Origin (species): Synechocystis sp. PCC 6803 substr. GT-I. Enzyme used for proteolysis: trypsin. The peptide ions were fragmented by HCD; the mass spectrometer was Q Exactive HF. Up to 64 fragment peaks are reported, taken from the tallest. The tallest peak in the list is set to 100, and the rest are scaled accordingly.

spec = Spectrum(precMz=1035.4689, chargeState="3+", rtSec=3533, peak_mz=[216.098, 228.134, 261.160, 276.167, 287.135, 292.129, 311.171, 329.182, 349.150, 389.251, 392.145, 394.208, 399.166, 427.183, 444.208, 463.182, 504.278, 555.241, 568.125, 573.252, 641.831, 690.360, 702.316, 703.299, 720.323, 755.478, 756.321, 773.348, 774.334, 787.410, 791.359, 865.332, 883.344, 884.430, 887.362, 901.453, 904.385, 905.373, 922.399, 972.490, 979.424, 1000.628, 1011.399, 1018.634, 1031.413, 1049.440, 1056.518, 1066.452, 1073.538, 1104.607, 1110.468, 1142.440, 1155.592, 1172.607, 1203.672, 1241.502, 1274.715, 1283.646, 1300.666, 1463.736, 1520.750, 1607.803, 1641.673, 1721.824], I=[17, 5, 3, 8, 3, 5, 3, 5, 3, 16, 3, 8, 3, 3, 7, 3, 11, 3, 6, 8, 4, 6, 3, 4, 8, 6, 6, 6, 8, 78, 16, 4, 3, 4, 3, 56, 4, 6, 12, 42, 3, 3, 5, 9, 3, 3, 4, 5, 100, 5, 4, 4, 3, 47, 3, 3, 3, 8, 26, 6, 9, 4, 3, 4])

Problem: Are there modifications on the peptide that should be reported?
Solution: Nope.

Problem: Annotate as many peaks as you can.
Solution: 276.167 -> y2 | 389.251 -> y3 | 504.278 -> y4 | 690.360 -> y5 | 787.410 -> y6 | 394.208 -> y6^2 | 901.453 -> y7 | 972.490 -> y8 | 1073.538 -> y9 | 1172.607 -> y10 | 1300.666 -> y11 | 1463.736 -> y12 | 1520.750 -> y13 | 1721.824 -> y15 | 216.098 -> b2 | 329.182 -> b3 | 444.208 -> b4 | 573.252 -> b5 | 720.323 -> b6 | 791.359 -> b7 | 922.399 -> b8 | 979.424 -> b9 | 1066.452 -> b10 | 1641.673 -> b16 | 884.430 -> y7-NH3 | 1056.518 -> y9-NH3 | 1283.646 -> y11-NH3 | 641.831 -> y11-H2O^2 | 311.171 -> b3-H2O | 427.183 -> b4-NH3 | 555.241 -> b5-H2O | 702.316 -> b6-H2O | 703.299 -> b6-NH3 | 773.348 -> b7-H2O | 774.334 -> b7-NH3 | 904.385 -> b8-H2O | 905.373 -> b8-NH3 | 228.134 -> internal NL | 287.135 -> internal TAN | 292.129 -> internal YQ | 349.150 -> internal GYQ | 392.145 -> internal DEF | 399.166 -> internal PWD | 463.182 -> internal DEFA

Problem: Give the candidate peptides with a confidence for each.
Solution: TNLDEFAMGSSTENSGYQVTANPWDLTR (0.99)

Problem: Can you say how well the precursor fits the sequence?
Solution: The expected m/z is 1035.4682, making the error +0.6 ppm.

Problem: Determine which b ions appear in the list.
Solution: b2, b3, b4, b5, b6, b7, b8, b9, b10 and b16.